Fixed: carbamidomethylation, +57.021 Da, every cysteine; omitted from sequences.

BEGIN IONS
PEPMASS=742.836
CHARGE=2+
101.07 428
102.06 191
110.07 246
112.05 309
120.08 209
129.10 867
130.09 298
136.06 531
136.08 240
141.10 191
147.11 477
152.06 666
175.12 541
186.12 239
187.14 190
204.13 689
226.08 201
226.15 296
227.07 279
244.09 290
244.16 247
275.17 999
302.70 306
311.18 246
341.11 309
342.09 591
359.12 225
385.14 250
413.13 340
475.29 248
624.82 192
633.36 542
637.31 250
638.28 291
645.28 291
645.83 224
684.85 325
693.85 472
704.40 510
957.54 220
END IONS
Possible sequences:
#1 QDDAAS(+79.97)LAGTSIAGK: confident, 99%
Modifications: phosphorylation on S6; Formula: C57H98N17O27P; Calculated monoisotopic mass: 1483.6556 Da; Share of listed intensity explained: 57%; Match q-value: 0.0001; Protein match: Tubulin-specific chaperone (NCU09139, Q7S2L0); Protein positions: 559-573; Organism: Neurospora crassa; Residues whose order the peaks leave open: Q1-D2, A4-L7, G9-T10, S11-I12
Explained peaks: 101.07 is a1, 129.10 is y1-H2O, 130.09 is y1-NH3, 147.11 is y1, 186.12 is y2-H2O, 204.13 is y2, 226.08 is b2-H2O, 227.07 is b2-NH3, 244.09 is b2, 275.17 is y3, 341.11 is b3-H2O, 342.09 is b3-NH3, 359.12 is b3, 413.13 is b4-NH3, 475.29 is y5, 633.36 is y7, 693.85 is precursor-H3PO4(2+), 704.40 is y8, 957.54 is y11-H3PO4

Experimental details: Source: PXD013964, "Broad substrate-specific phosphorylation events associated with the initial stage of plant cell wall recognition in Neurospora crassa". Sample source (organism): Neurospora crassa. Conditions of this sample: strain: FGSC 2489; genotype: wild type; medium: Vogel's salts, pre-grown on 2% sucrose; treatment: glucomannodextrins; dose: 2 mM; time: 2 minute; extract: IMAC phosphopeptide enrichment. Protein cleavage by trypsin. Acquired on Q Exactive.